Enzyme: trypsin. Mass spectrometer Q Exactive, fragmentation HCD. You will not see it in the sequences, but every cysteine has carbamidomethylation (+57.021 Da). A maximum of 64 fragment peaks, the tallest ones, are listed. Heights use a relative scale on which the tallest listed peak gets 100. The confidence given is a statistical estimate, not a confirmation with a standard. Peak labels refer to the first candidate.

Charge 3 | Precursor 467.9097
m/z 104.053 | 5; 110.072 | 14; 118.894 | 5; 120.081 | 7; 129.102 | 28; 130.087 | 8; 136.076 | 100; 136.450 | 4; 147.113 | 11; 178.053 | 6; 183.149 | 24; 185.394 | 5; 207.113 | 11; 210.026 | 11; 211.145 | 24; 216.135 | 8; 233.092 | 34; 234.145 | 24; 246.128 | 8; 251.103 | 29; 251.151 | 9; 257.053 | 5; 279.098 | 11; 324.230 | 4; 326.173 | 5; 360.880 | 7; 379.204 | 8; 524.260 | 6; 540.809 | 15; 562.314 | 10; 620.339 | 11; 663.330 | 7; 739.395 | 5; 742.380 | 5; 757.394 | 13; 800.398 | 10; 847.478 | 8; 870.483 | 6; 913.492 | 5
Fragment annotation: 147.113 = y1 +K, 234.145 = y2 +S, 800.398 = y7, 913.492 = y8 +L, 562.314 = y10^2 +PL, 279.098 = b2 +YD, 129.102 = y1-H2O, 130.087 = y1-NH3, 216.135 = y2-H2O, 251.103 = a2, 183.149 = PL-CO internal, 211.145 = PL internal, 251.151 = LH internal, 324.230 = PLL internal, 326.173 = DPL internal, 110.072 = imm. H, 136.076 = imm. Y
Proposed peptides:
- YDPLLHGNTR(cit)SK: 98%
Modified residues: citrullination on R10
Elemental formula: C61H96N18O20
Error: +1.7 ppm
Share of listed intensity explained: 63%
Measured neutral mass: 1400.707 Da
Order taken from the database: Y1-D2, P3-L4, H6-R10